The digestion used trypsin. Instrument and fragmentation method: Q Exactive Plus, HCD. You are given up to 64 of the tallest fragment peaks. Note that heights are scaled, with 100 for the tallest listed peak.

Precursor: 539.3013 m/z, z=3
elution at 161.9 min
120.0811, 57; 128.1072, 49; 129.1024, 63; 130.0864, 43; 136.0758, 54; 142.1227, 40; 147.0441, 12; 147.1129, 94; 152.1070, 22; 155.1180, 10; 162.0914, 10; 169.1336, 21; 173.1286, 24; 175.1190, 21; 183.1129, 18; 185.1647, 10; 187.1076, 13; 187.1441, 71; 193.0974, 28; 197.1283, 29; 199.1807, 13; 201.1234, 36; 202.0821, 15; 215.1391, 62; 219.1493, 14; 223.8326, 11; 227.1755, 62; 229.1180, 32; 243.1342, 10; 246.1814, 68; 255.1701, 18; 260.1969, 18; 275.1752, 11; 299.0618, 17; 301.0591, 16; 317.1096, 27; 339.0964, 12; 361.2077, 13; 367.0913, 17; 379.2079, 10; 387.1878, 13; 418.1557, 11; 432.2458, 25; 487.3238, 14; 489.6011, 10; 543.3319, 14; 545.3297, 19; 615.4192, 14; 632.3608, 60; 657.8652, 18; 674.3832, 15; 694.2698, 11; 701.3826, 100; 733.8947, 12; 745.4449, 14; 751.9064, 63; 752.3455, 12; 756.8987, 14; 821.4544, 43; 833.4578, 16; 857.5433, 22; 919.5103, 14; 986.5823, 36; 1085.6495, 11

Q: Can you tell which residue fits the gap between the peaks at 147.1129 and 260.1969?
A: The gap comes to 113.0840. The residue that fits is leucine or isoleucine (L/I), residue mass 113.0841.

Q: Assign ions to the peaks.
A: y_1 = 147.11, y_2 = 260.20, y_3²⁺ = 187.14, y_4 = 487.32, y_5 = 615.42, y_7 = 857.54, y_8 = 986.58, y_9 = 1085.65, y_9²⁺ = 543.33, y_11²⁺ = 657.87, y_12²⁺ = 701.38, y_13²⁺ = 751.91, b_2 = 215.14, y_1-H2O = 129.10, y_1-NH3 = 130.09, b_2-H2O = 197.13, SND internal = 317.11, TSND internal = 418.16

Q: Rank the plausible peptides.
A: LTSNDVEELKNLIK - 99%